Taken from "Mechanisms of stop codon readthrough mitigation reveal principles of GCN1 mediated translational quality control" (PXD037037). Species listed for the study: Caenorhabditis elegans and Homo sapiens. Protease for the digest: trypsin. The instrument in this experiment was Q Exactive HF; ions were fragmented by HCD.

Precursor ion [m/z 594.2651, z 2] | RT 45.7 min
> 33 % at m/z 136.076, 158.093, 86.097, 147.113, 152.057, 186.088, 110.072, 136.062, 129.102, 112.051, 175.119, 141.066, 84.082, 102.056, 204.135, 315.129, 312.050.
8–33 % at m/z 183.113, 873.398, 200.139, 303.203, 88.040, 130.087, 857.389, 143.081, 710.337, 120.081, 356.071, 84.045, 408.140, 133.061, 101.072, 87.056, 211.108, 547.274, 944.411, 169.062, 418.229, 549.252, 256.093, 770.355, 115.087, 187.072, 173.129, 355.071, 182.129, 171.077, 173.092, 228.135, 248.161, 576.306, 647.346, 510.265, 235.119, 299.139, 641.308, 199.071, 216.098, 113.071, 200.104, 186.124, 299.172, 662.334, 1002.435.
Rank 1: NAEYYEDVGK - confident, 99%
Molecular formula: C52H74N12O20 | Calculated monoisotopic mass: 1186.5142 Da | Error: +1.2 ppm | Matched intensity: 44% | Bond coverage: 8 of 9 | Observed mass: 1186.516 Da | Residues the ladder does not order: N1-A2
Interpreted peaks: [(84.045, "immonium E-H2O"), (84.082, "immonium K-NH3"), (87.056, "a1"), (88.040, "immonium D"), (102.056, "immonium E"), (129.102, "y1-H2O"), (130.087, "y1-NH3"), (136.076, "immonium Y"), (147.113, "y1"), (158.093, "a2"), (169.062, "b2-NH3"), (186.088, "b2"), (186.124, "y2-H2O"), (204.135, "y2"), (303.203, "y3"), (315.129, "b3"), (408.140, "int. YED"), (418.229, "y4"), (547.274, "y5"), (710.337, "y6"), (873.398, "y7"), (1002.435, "y8")]